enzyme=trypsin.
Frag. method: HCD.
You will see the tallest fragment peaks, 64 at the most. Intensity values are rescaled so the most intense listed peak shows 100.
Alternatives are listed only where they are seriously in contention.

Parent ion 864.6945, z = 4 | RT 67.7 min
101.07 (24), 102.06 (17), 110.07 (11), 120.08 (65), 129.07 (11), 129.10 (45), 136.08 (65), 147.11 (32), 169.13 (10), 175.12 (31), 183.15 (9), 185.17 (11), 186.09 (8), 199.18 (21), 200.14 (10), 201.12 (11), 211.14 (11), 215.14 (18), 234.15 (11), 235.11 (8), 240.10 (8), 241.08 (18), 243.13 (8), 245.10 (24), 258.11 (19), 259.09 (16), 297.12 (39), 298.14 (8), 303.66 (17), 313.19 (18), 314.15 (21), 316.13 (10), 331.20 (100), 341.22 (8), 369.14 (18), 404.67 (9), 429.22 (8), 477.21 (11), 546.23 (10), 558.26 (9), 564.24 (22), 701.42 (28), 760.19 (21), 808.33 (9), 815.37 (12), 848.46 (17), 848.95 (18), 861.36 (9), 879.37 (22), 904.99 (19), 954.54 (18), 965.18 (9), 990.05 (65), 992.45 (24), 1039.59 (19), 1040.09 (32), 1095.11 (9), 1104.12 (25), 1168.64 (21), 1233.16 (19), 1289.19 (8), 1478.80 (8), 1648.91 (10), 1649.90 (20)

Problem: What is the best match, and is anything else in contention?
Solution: QGQYSPM[Oxidation]AIEEQVAVIYAGVRGYLDKLEPSK [secure, 99%]

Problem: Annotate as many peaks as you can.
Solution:
y1 147.11
y2 234.15
y3 331.20
y6 701.42
y15(2+) 848.46
y16(2+) 904.99
y17(2+) 954.54
y18(2+) 990.05
y19(2+) 1039.59
y23(2+) 1289.19
b2 186.09
b3 314.15
b4 477.21
b5 564.24
b7 808.33
b8 879.37
b9 992.45
y1-H2O 129.10
y3-H2O 313.19
y20-NH3(2+) 1095.11
b3-NH3 297.12
b5-H2O 546.23
b8-CH4SO 815.37
b8-H2O 861.36
a1 101.07
internal AG 129.07
internal IE-CO 215.14
internal YA 235.11
internal EQ-H2O 240.10
internal EE-H2O 241.08
internal IE 243.13
internal PM[Oxidation] 245.10
internal EQ 258.11
internal EE 259.09
internal PM[Oxidation]A 316.13
internal PM[Oxidation]AI 429.22
internal PM[Oxidation]AIE 558.26
E immonium 102.06
Y immonium 136.08
y19(2+) M+1 1040.09

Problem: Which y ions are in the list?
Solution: y1, y2, y3, y6, y15, y16, y17, y18, y19 and y23.